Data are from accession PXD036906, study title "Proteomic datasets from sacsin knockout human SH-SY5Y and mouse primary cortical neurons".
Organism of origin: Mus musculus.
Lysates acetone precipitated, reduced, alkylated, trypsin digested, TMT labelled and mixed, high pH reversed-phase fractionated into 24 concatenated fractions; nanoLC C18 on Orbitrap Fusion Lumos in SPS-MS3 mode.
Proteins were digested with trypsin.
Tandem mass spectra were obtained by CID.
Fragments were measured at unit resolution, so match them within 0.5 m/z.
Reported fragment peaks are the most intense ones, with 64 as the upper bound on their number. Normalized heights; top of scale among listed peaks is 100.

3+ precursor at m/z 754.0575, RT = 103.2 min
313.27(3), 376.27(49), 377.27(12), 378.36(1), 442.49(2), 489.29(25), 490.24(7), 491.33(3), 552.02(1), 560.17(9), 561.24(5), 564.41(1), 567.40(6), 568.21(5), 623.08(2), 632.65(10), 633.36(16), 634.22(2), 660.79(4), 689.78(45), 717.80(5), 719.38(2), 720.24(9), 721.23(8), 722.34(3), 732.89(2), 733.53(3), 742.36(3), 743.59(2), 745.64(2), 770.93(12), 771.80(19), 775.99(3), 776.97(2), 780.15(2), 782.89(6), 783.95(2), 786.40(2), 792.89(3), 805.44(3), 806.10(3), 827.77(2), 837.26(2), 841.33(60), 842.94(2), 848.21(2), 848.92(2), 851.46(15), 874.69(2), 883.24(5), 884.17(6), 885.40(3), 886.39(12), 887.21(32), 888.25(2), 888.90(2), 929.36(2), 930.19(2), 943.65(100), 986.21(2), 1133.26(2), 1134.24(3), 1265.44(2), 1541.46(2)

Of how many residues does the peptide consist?
Peptide length = 15 residues.

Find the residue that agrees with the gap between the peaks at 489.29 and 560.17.
A residue mass of 71.04, that of alanine (A), matches the observed gap of 70.88.

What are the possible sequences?
[TMT6plex]-EC[Carbamidomethyl]AGEPLFMLYC[Carbamidomethyl]AIK[TMT6plex] [very strong]

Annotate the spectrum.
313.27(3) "unknown", 376.27(49) "y(1)", 377.27(12) "y(1)+i", 378.36(1) "unknown", 442.49(2) "unknown", 489.29(25) "y(2)", 490.24(7) "y(2)+i", 491.33(3) "unknown", 552.02(1) "unknown", 560.17(9) "y(3)", 561.24(5) "unknown", 564.41(1) "unknown", 567.40(6) "b(8)(2+)", 568.21(5) "unknown", 623.08(2) "unknown", 632.65(10) "b(9)(2+)", 633.36(16) "unknown", 634.22(2) "unknown", 660.79(4) "unknown", 689.78(45) "b(10)(2+)", 717.80(5) "unknown", 719.38(2) "unknown", 720.24(9) "y(4)", 721.23(8) "unknown", 722.34(3) "unknown", 732.89(2) "unknown", 733.53(3) "unknown", 742.36(3) "unknown", 743.59(2) "unknown", 745.64(2) "unknown", 770.93(12) "b(11)(2+)", 771.80(19) "unknown", 775.99(3) "unknown", 776.97(2) "unknown", 780.15(2) "unknown", 782.89(6) "unknown", 783.95(2) "unknown", 786.40(2) "unknown", 792.89(3) "unknown", 805.44(3) "unknown", 806.10(3) "unknown", 827.77(2) "unknown", 837.26(2) "unknown", 841.33(60) "unknown", 842.94(2) "unknown", 848.21(2) "unknown", 848.92(2) "unknown", 851.46(15) "unknown", 874.69(2) "unknown", 883.24(5) "y(5)", 884.17(6) "unknown", 885.40(3) "unknown", 886.39(12) "b(13)(2+)", 887.21(32) "unknown", 888.25(2) "unknown", 888.90(2) "unknown", 929.36(2) "unknown", 930.19(2) "unknown", 943.65(100) "unknown", 986.21(2) "b(7)", 1133.26(2) "b(8)", 1134.24(3) "unknown", 1265.44(2) "unknown", 1541.46(2) "unknown"

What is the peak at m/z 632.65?
At m/z 632.65: b(9)(2+), corresponding to the first 9 residues (ECAGEPLFM), charge 2+.

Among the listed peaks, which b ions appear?
b7, b8, b9, b10, b11 and b13.

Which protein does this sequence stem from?
Plexin-A1 (Plxna1, P70206), residues 1453 to 1467; number of other genes with the same peptide: 1.